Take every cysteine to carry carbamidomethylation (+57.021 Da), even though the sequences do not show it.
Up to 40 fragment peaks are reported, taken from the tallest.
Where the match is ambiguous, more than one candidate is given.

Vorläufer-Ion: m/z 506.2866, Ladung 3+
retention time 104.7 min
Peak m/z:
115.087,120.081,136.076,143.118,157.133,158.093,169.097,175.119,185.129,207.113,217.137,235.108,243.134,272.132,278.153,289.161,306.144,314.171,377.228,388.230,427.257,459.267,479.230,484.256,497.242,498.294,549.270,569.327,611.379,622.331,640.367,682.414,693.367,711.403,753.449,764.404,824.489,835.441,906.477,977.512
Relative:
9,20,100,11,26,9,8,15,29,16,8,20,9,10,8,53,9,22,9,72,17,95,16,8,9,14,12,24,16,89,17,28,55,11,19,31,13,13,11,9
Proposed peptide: LAELLAAAAAYAVGGR
Probability: 99%
Elemental formula: C68H113N19O20
Calculated mass: 1515.8409 Da
Precursor error: -1.9 ppm
Matched intensity: 81%
Bond coverage: 13 of 15
From protein: VWA domain-containing protein (EHO51_06985, A0A3G8M6R1)
Precursor neutral mass: 1515.838 Da
Residues the ladder does not order: L1-A2
Peak labels:
  136.076 immonium Y
  157.133 a2
  158.093 y1-NH3
  175.119 y1
  185.129 b2
  207.113 internal AY-CO
  235.108 internal AY
  243.134 internal EL
  272.132 y3-NH3
  289.161 y3
  306.144 internal AAY
  314.171 b3
  388.230 y4
  427.257 b4
  459.267 y5
  611.379 b6
  622.331 y6
  682.414 b7
  693.367 y7
  753.449 b8
  764.404 y8
  824.489 b9
  835.441 y9
  906.477 y10
  977.512 y11

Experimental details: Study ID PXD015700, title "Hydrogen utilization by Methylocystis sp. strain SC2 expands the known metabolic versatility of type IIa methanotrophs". This sample is of Methylocystis hydrogenophila origin. Sample conditions: strain: SC2; material: cells. The digest was prepared with trypsin. Recorded on Q Exactive.